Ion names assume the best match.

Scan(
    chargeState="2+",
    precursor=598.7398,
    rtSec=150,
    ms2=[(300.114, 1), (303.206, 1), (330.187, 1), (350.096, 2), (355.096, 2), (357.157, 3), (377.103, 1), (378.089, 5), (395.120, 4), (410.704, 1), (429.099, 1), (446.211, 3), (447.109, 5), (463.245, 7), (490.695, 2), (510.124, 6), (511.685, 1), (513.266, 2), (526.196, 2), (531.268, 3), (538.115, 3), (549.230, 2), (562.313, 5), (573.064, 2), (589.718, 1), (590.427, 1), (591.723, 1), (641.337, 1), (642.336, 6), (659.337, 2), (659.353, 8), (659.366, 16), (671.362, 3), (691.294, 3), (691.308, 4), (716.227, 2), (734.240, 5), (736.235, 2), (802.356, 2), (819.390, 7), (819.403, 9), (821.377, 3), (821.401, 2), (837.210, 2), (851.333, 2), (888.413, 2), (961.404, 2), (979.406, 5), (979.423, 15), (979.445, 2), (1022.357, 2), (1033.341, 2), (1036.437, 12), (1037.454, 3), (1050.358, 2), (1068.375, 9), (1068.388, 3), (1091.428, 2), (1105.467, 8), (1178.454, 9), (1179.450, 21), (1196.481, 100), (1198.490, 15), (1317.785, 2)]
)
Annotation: none made
Possible identities: not identified
Measured neutral mass: 1195.465 Da

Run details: The protease here was trypsin. The data come from timsTOF Pro.